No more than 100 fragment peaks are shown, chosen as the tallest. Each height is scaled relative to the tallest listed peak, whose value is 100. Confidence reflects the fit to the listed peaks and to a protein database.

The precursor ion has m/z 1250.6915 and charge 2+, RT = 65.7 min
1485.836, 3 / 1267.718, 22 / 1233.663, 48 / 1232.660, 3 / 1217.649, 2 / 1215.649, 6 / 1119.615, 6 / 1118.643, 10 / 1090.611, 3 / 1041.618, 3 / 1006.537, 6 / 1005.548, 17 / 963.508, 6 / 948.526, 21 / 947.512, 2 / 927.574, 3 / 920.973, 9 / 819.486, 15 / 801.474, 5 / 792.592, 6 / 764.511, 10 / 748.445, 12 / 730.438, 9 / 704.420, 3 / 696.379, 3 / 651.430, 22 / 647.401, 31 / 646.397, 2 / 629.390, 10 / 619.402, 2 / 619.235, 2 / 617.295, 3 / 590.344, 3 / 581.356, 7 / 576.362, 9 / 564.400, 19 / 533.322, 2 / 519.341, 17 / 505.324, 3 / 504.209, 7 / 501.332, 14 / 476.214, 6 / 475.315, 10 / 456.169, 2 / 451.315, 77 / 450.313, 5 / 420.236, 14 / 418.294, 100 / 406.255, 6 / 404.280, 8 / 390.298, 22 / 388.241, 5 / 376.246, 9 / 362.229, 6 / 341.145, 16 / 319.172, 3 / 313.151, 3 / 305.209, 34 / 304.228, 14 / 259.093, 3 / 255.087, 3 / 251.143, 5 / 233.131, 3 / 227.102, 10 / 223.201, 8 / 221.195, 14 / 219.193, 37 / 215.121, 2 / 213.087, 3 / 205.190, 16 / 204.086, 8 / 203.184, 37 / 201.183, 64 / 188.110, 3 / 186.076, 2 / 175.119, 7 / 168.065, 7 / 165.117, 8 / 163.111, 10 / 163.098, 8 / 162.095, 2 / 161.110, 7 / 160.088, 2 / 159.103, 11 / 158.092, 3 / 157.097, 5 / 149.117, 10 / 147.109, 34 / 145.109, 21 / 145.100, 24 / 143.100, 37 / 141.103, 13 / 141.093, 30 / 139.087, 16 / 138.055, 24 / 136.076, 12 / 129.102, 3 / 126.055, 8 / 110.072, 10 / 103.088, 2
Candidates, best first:
  (+304.21)-ITQTAEGLDPENYLSIK(+304.21), probability 99%
Modified residues: an iTRAQ 8-plex tag on the N-terminus and an iTRAQ 8-plex tag on K17 | Elemental formula: C97[13C]14H182N26[15N]2O36 | Monoisotopic mass: 2499.3682 Da | Share of listed intensity explained: 46% | Bonds covered: 15 of 16 | From protein: Nidogen-2 (NID2, Q14112) | Location: 629-645 | Taxon: Homo sapiens | Measured neutral mass: 2499.368 Da | Order not fixed by the main ion series: P10-E11
Annotation:
136.076,Y immonium
213.087,DP internal
227.102,PE internal
305.209,cleaved tag
341.145,PEN internal
390.298,a_1
418.294,b_1
451.315,y_1
456.169,DPEN internal
501.332,b_2-H2O
504.209,PENY internal
519.341,b_2
564.400,y_2
619.402,a_3
629.390,b_3-H2O
647.401,b_3
651.430,y_3
730.438,b_4-H2O
748.445,b_4
764.511,y_4
801.474,b_5-H2O
819.486,b_5
927.574,y_5
948.526,b_6
1005.548,b_7
1041.618,y_6
1118.643,b_8
1215.649,b_9-H2O
1233.663,b_9
1267.718,y_8

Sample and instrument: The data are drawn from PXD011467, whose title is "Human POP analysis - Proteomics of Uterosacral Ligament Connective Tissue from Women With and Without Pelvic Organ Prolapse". The sample was prepared from Homo sapiens. Sample conditions: material: uterosacral ligament connective tissue. Digest: trypsin. The instrument used was Q Exactive.